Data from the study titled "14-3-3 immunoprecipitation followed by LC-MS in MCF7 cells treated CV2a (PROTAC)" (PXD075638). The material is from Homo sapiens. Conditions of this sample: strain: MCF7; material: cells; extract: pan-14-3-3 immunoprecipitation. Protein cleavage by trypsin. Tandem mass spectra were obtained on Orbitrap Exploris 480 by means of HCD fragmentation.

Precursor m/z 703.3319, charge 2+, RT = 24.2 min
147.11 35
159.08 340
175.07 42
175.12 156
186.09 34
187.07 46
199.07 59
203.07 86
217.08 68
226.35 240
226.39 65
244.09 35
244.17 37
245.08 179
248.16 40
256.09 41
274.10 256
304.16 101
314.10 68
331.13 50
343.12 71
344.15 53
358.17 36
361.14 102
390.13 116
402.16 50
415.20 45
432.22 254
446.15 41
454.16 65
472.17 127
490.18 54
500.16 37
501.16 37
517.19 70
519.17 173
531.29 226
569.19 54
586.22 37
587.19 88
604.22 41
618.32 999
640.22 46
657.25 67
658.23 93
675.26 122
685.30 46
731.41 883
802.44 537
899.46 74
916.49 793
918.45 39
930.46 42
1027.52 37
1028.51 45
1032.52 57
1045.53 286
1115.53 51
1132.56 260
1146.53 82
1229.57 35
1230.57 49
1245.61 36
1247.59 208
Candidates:
  SADSENALSVQER - 0.99
Mods: none
Precursor error: +0.8 ppm
Bond coverage: 11 of 12
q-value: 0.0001
Protein match: Mitogen-activated protein kinase kinase kinase 3 (MAP3K3, Q99759)
Taxon: Homo sapiens
Measured neutral mass: 1404.649 Da
Identified fragments: y5 (618.32) | y6 (731.41) | y8 (916.49) | y7 (802.44) | b2 (159.08) | y9 (1045.53) | y10 (1132.56) | b3 (274.10) | y3 (432.22) | y4 (531.29) | y11 (1247.59) | y1 (175.12) | b5-H2O (472.17) | b7 (675.26) | b4 (361.14) | y2 (304.16) | b7-NH3 (658.23) | b6-NH3 (587.19) | internal DS (203.07) | y8-NH3 (899.46) | b4-H2O (343.12) | internal SE (217.08) | b7-H2O (657.25) | internal SE-H2O (199.07) | b5 (490.18) | y10-NH3 (1115.53) | internal SEN (331.13) | internal SENA (402.16) | y11-NH3 (1230.57) | internal AD (187.07) | y3-NH3 (415.20) | y9-NH3 (1028.51) | internal DS-CO (175.07) | b6 (604.22) | b3-H2O (256.09) | internal DSEN (446.15) | b6-H2O (586.22) | y9-H2O (1027.52) | internal EN (244.09) | y11-H2O (1229.57) | internal NA (186.09)